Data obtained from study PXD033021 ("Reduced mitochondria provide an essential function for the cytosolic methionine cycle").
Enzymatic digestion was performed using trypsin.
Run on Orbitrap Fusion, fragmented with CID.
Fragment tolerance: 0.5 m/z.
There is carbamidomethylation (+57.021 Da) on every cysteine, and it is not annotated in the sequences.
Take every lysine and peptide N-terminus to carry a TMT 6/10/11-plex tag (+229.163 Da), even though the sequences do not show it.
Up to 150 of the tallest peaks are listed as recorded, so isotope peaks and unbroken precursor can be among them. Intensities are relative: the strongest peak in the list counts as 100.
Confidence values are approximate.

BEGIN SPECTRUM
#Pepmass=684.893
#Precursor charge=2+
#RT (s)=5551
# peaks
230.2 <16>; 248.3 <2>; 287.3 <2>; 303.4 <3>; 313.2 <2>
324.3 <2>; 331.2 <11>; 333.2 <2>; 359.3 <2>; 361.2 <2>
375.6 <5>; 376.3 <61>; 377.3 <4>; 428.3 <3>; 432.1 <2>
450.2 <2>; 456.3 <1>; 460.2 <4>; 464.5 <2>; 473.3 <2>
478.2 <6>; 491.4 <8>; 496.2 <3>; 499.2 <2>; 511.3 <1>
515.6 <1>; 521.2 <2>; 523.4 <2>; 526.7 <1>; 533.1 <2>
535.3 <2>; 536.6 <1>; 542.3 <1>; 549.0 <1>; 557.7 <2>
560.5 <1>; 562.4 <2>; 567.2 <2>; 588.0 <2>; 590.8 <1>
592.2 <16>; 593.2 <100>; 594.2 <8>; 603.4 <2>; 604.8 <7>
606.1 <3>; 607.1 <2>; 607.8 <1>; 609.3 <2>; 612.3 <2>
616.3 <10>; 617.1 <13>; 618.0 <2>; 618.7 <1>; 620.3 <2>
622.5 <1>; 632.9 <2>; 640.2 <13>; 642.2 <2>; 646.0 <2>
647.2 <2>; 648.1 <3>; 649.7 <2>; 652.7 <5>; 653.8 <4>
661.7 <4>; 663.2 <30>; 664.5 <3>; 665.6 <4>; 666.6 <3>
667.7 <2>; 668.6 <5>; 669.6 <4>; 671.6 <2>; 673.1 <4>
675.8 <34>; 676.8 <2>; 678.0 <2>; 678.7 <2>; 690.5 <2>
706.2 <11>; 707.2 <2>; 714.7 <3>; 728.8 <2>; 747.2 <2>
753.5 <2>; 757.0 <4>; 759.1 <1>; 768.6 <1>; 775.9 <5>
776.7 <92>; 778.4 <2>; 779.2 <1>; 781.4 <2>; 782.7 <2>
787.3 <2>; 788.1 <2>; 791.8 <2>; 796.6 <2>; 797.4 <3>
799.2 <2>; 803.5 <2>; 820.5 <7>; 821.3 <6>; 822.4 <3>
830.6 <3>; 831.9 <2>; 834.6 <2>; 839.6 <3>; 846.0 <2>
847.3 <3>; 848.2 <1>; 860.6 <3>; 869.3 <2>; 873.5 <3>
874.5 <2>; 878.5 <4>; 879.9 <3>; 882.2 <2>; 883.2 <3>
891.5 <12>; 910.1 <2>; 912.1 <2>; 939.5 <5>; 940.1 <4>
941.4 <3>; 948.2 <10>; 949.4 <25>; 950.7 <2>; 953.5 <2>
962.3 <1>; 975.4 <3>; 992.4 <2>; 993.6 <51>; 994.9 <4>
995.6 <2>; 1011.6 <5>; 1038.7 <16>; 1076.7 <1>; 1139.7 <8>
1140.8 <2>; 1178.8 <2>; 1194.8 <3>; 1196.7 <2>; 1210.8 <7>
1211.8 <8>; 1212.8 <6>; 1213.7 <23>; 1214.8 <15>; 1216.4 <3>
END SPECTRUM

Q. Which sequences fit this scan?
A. TFDLATDK
Probability: 99%

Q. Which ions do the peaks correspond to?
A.
| m/z | ion |
|---|---|
| 593.2 | b3 |
| 776.7 | y5 |
| 376.3 | y1 |
| 993.6 | b7 |
| 675.8 | precursor-H2O^2 |
| 663.2 | y4 |
| 592.2 | y3 |
| 1038.7 | y7 |
| 891.5 | y6 |
| 706.2 | b4 |
| 331.2 | b1 |
| 491.4 | y2 |
| 594.2 | b3 13C |
| 478.2 | b2 |
| 878.5 | b6 |
| 377.3 | y1 13C |
| 860.6 | b6-H2O |
| 303.4 | a1 |
| 975.4 | b7-H2O |
| 873.5 | y6-H2O |
| 707.2 | b4 13C |
| 473.3 | y2-H2O |
| 874.5 | y6-H2O 13C |

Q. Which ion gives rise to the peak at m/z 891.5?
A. m/z 891.5, ion y6, the last 6 residues (DLATDK), charge 1+.

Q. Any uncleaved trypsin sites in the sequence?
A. No site was missed.